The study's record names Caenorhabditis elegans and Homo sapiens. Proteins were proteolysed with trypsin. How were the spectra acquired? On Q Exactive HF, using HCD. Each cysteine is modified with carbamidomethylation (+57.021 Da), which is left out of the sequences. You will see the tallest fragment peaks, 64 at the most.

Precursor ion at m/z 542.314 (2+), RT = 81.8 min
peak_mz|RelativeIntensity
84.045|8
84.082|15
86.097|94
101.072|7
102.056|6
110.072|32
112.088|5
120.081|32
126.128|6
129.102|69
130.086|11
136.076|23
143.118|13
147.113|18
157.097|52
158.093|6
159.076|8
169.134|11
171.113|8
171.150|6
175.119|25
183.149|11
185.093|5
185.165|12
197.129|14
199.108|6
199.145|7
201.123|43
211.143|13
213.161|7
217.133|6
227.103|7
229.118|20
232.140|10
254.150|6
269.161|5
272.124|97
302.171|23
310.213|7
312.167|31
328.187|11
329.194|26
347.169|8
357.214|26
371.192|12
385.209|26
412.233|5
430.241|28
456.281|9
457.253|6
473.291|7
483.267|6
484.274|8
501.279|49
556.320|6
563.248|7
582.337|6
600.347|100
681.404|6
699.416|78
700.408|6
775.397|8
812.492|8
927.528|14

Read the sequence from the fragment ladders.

The precursor at m/z 542.314 with charge 2+ has a neutral mass of 1082.613 Da.

y ladder (C-terminus first), start = water + proton (19.018):
y1 175.119: +156.101 = R
y2 232.140: +57.021 = G
y3 329.194: +97.054 = P
y4 430.241: +101.047 = T
y5 501.279: +71.038 = A
y6 600.347: +99.068 = V
y7 699.416: +99.069 = V
y8 812.492: +113.076 = L/I
y9 927.528: +115.036 = D
Subtract the last y ion from the whole peptide (MH+): 156.09 = a gap (could be R, or G + V, in either order)

b series read N-terminus first; origin at a proton (1.007):
b ion 157.097: +156.090 = a gap (could be R, or G + V, in either order)
b ion 272.124: +115.027 = D
b ion 385.209: +113.085 = L/I
b ion 484.274: +99.065 = V

What the steps support is (156.090 Da)DLVVATPGR; they leave the rest open. Mass does not tell L from I, so L stands for either.

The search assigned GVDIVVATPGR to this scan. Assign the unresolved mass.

156.090 = GV (calculated 156.090)
The whole peptide comes to 1082.608 Da, against 1082.613 measured.

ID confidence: almost certain
Ion assignments:
86.097,immonium L/I
112.088,immonium R-NH3
129.102,a2+
143.118,int. VA-CO
157.097,b2+
158.093,y1-NH3+
171.113,int. VA
171.150,int. VV-CO
175.119,y1+
185.165,int. IV-CO
199.108,int. TP
199.145,int. VV
201.123,int. DI-CO
213.161,int. IV
229.118,int. DI
232.140,y2+
272.124,b3+
312.167,y3-NH3+
328.187,int. VDI
329.194,y3+
357.214,a4+
385.209,b4+
412.233,y4-H2O+
430.241,y4+
456.281,a5+
483.267,y5-H2O+
484.274,b5+
501.279,y5+
582.337,y6-H2O+
600.347,y6+
681.404,y7-H2O+
699.416,y7+
812.492,y8+
927.528,y9+